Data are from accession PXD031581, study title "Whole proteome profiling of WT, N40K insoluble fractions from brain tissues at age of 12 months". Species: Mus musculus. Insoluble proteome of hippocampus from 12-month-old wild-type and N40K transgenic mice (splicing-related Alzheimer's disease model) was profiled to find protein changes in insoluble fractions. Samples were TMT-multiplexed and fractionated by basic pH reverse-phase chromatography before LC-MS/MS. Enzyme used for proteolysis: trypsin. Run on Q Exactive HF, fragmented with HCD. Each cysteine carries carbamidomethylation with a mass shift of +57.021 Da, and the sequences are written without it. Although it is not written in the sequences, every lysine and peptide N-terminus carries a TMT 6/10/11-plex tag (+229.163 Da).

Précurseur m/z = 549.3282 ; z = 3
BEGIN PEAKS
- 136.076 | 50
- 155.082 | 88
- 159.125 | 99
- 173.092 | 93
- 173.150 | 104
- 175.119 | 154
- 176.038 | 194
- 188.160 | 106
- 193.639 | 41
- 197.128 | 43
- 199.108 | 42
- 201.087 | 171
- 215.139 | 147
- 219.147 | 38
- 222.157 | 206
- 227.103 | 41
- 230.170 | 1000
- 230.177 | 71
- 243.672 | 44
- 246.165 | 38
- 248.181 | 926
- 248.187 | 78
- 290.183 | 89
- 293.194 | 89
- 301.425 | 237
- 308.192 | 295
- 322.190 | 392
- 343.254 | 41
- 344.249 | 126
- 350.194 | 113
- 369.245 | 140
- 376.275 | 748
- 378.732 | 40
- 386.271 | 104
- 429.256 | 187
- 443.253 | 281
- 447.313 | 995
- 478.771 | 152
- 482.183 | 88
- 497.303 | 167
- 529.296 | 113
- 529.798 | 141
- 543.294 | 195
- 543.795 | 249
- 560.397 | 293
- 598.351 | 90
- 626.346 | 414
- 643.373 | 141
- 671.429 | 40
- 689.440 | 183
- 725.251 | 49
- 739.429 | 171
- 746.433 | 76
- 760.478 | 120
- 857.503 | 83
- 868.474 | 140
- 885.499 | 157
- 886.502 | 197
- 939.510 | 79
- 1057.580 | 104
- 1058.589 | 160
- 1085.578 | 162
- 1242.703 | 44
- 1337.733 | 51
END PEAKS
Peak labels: 376.28 [y1 +K]; 447.31 [y2 +A]; 560.40 [y3 +L]; 689.44 [y4 +E]; 760.48 [y5 +A]; 386.27 [b1 +R]; 193.64 [b1^2+]; 643.37 [b3 +QE]; 322.19 [b3^2+]; 378.73 [b4^2+ +L]; 885.50 [b5 +E]; 443.25 [b5^2+]; 478.77 [b6^2+ +A]; 1085.58 [b7 +E]; 543.29 [b7^2+]; 671.43 [y4-H2O]; 497.30 [b2-NH3]; 626.35 [b3-NH3]; 739.43 [b4-NH3]; 868.47 [b5-NH3]; 939.51 [b6-NH3]; 857.50 [a5]; 1057.58 [a7]; 173.09 [internal EA-CO]; 201.09 [internal EA]; 230.17 [cleaved tag]; 543.80 [b7^2+ 13C]; 886.50 [b5 13C]; 1058.59 [a7 13C]
Proposed peptide: RQELEAELAK isolated at M+1
Certainty: strong, 90%
Not ruled out: none in contention
Theoretical neutral mass: 1643.9612 Da
Explained intensity: 61%
Bond coverage: 8 of 9
Order not fixed by the main ion series: Q2-E3